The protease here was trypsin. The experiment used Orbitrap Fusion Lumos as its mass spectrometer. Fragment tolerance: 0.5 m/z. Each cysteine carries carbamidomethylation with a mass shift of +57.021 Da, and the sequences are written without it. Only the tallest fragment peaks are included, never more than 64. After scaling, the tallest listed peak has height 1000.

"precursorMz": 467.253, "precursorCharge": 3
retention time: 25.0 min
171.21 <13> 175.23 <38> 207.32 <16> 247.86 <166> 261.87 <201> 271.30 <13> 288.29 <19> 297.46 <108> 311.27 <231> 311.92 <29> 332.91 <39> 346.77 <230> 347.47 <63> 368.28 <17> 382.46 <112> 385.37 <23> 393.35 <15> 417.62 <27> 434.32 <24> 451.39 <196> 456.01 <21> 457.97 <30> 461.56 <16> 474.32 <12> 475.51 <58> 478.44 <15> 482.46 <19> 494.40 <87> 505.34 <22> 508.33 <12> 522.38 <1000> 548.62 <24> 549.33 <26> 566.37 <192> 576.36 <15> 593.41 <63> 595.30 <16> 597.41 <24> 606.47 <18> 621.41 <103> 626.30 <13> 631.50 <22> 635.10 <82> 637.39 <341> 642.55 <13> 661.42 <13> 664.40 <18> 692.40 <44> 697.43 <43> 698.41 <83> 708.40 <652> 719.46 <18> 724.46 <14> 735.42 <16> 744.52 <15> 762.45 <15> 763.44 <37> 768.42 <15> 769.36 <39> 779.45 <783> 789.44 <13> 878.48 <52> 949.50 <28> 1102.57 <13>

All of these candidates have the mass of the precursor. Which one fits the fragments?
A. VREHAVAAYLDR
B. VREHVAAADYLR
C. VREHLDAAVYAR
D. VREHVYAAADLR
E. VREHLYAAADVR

VREHVAAADYLR, candidate B. Counting the matched b and y ions gives 16 for A, 21 for B, 7 for C, 11 for D and 7 for E.

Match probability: 99%
Interpreted peaks:
* 175.23 = y1
* 261.87 = b4++
* 311.27 = b5++
* 346.77 = b6++
* 382.46 = b7++
* 385.37 = b3
* 451.39 = y3
* 475.51 = b9++
* 494.40 = a4
* 505.34 = b4-NH3
* 522.38 = b4
* 549.33 = y4-NH3
* 566.37 = y4
* 593.41 = a5
* 621.41 = b5
* 637.39 = y5
* 692.40 = b6
* 708.40 = y6
* 763.44 = b7
* 779.45 = y7
* 878.48 = y8
* 949.50 = b9